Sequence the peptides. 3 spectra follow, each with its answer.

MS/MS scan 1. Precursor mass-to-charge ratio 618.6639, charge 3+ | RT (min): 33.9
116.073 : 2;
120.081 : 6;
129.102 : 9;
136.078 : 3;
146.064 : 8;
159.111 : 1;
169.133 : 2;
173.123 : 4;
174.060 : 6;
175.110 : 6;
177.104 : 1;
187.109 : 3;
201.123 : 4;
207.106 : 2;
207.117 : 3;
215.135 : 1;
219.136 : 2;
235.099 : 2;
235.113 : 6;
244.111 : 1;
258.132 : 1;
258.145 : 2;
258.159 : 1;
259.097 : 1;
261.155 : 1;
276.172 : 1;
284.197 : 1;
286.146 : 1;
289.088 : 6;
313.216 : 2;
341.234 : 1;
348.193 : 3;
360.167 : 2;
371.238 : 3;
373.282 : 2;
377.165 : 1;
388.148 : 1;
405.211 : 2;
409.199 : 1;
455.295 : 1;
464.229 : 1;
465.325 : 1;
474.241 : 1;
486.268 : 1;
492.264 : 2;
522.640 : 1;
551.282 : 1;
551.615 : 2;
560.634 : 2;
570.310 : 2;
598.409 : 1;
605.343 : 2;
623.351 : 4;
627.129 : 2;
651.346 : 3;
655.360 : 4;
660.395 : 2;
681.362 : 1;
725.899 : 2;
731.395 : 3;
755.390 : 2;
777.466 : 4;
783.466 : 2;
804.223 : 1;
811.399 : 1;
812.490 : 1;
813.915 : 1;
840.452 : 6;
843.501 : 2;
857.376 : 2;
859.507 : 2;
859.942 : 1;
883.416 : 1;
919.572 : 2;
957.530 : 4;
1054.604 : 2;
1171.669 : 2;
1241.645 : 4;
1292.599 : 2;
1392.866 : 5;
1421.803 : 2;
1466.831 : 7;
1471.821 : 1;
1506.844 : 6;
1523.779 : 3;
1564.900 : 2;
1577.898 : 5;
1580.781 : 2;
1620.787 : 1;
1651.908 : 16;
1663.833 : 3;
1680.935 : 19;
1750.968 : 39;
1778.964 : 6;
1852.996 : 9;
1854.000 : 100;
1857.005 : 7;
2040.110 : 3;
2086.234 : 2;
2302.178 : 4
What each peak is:
175.110  y2 +VG
859.507  y9
660.395  y13^2
1466.831  y14 +F
783.466  y15^2 +V
522.640  y15^3
1680.935  y16 +D
174.060  b1 +(ac)-M
289.088  b2 +D
388.148  b3 +V
1523.779  b13
840.452  b15^2 +GV
1778.964  b16 +V
146.064  a1
360.167  a3
1750.968  a16
1854.000  p
120.081  imm. F
Best match: (ac)-MDVFKKGFSIAKEGVVG
Confidence: 99%
Next best: none

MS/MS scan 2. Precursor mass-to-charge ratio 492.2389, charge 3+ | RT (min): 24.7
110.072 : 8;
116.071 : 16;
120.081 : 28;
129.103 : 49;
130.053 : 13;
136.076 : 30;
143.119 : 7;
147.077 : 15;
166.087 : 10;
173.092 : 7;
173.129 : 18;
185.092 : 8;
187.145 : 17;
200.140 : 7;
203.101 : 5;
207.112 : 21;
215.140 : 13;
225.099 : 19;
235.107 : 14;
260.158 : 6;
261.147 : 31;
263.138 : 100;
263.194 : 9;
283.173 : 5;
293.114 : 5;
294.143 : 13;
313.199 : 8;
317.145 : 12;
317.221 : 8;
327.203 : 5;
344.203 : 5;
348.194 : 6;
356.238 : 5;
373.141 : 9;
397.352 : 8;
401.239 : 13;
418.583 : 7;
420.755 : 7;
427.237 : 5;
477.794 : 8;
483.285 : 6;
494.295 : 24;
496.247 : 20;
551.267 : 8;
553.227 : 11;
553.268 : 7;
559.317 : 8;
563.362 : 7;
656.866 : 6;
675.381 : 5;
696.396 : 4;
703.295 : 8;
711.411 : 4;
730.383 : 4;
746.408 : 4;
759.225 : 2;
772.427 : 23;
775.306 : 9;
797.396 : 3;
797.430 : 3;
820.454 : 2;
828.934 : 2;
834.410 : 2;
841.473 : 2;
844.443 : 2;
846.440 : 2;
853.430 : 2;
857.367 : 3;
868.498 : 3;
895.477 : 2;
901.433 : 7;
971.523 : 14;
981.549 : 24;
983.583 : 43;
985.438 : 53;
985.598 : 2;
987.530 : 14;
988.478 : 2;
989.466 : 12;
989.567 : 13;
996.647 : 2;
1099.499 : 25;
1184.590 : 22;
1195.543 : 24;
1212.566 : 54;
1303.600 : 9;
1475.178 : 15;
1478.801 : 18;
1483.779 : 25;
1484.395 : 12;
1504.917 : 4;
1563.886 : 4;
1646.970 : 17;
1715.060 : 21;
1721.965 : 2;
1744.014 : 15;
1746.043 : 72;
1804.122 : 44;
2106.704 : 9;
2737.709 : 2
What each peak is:
166.087  y1 +F
263.138  y2 +P
675.381  y6
772.427  y7 +P
225.099  b2 +SH
857.367  b8
985.438  b9 +K
1099.499  b10 +N
1212.566  b11 +L
1195.543  b11-17
283.173  internal PGK
110.072  imm. H
120.081  imm. F
136.076  imm. Y
Best match: SHYEEGPGKNLPF
Confidence: 99%
Next best: none

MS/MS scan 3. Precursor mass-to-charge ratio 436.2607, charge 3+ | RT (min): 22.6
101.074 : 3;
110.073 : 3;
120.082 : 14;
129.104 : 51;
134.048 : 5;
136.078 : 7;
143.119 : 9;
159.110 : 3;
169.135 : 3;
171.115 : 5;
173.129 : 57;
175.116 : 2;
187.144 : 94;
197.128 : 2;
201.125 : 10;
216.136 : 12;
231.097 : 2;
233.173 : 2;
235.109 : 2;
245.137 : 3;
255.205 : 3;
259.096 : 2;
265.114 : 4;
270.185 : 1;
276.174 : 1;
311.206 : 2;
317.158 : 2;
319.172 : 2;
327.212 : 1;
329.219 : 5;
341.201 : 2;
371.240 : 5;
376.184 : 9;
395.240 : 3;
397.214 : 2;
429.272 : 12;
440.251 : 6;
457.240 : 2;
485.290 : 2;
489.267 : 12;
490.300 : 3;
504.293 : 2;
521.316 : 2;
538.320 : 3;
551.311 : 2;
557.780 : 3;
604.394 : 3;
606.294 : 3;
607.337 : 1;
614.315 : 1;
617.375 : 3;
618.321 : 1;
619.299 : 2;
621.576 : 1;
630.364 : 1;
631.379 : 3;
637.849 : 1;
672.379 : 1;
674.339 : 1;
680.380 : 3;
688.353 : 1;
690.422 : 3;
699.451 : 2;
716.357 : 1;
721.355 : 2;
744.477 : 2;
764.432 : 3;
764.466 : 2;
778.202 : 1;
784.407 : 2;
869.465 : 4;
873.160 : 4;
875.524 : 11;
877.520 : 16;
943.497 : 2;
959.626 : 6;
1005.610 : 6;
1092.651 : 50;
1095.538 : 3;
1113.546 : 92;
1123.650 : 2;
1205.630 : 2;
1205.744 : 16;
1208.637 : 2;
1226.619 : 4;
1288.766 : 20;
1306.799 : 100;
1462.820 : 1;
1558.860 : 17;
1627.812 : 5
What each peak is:
134.048  y1 +D
319.172  y3 +GK
376.184  y4 +G
489.267  y5 +L
245.137  y5^2
617.375  y6 +K
764.432  y7 +F
877.520  y8 +I
1005.610  y9 +K
1092.651  y10 +S
1205.744  y11 +L
690.422  b6
538.320  y10-17^2
197.128  b2-18
187.144  a2
311.206  internal LSK-18
329.219  internal LSK
120.082  imm. F
Best match: TLSKIFKLGGKD
Confidence: 99%
Next best: none

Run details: Sample source (organism): Ictidomys tridecemlineatus. The analysis was done without digesting the sample with a protease. MS instrument: Xevo G2-S QTof.